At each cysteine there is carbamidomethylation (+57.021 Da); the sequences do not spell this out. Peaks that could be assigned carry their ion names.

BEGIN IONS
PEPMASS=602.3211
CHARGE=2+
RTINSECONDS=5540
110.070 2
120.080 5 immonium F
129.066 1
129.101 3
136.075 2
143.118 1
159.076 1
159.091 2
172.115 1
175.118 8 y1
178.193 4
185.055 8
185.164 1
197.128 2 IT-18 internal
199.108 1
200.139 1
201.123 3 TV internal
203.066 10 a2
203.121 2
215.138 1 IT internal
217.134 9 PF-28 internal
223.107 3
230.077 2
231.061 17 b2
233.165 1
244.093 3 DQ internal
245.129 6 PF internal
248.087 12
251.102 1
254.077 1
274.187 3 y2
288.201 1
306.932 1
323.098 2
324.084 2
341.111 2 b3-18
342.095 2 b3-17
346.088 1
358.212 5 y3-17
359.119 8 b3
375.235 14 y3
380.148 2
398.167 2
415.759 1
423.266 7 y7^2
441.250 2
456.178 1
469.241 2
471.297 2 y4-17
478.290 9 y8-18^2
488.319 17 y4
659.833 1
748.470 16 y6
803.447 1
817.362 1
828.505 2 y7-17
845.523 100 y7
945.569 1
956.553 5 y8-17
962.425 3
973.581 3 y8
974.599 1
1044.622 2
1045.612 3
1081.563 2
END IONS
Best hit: DDQPFLITVR (0.99)
Formula: C54H86N14O17 | Theoretical neutral mass: 1202.6295 Da | Precursor mass error: -1.6 ppm | Cleavages seen: 7 of 9 | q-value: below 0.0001 | Source protein: Low-density lipoprotein receptor-related protein 2 (LRP2, P98164) | Protein positions: 1743-1752 | Organism: Homo sapiens | Precursor neutral mass: 1202.628 Da | Order not fixed by the main ion series: F5-L6

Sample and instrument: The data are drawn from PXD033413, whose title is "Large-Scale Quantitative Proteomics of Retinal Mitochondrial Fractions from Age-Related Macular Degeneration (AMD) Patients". The sample was sourced from Homo sapiens. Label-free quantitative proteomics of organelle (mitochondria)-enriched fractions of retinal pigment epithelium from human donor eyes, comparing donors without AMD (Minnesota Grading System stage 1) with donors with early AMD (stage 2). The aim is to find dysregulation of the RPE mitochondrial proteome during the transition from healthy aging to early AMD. Experimental condition: material: retinal pigment epithelium, organelle-enriched fraction; clinical group: early AMD (Minnesota Grading System stage 2). Protease: trypsin. The instrument used was Orbitrap Fusion Lumos.